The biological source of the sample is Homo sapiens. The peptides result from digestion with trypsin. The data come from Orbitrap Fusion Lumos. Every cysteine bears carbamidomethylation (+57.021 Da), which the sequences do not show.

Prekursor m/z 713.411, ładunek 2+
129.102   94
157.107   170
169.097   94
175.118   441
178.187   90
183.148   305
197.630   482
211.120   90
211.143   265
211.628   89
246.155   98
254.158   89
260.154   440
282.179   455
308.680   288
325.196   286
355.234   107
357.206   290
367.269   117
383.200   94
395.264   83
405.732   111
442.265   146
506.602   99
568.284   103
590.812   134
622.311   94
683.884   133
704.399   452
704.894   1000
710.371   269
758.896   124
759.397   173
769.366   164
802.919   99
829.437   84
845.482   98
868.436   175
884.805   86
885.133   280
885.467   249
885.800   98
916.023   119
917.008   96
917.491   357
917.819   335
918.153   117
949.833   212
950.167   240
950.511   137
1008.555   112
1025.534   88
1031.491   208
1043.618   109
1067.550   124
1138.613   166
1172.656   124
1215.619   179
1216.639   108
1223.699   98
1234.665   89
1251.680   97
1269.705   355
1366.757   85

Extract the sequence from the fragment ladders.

From precursor m/z 713.411 and charge 2+, the neutral mass comes to 1424.807 Da.

y ladder from the C-terminus, baseline water + proton = 19.018:
y1 175.118: +156.100 = R
y? 845.482: +670.364 = an unresolved gap
y? 1043.618: +198.136 = perhaps V + V
y? 1172.656: +129.038 = E
y? 1269.705: +97.049 = P
Remainder from the last y ion to MH+: 156.11 = R

b fragments, read from the N-terminus, starting with one proton (1.007):
b2 254.158: +253.151 = tentatively P + R, order unknown
b3 383.200: +129.042 = E
b? 1025.534: +642.334 = an unresolved gap
b? 1138.613: +113.079 = L/I
Step from the last b ion to MH+ less water: 269.19 = tentatively L/I + R, order unknown

Across the two ladders, b 1025.534 to the complement of y 845.482: 444.19 = an unresolved gap
Across the two ladders, b 1138.613 to the complement of y 175.118: 113.09 = L/I

Reading, N- to C-terminus: RPE<198.136><444.19>LLR (unresolved stretches are given as masses). Mass does not tell L from I, so L stands for either.

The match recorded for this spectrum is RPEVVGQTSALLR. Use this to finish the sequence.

198.136: VV, 198.137 by calculation
444.19: GQTSA, 444.197 by calculation
The peptide's calculated mass is 1424.810 Da.

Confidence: secure
Peaks accounted for: prec-NH3²⁺ = 704.89 | prec-H2O²⁺ = 704.40 | y1 = 175.12 | y12 = 1269.71 | y1-H2O = 157.11 | b11 = 1138.61 | y11 = 1172.66 | y10 = 1043.62 | y8 = 845.48 | b3 = 383.20 | b2 = 254.16 | b12-NH3 = 1234.67 | b10 = 1025.53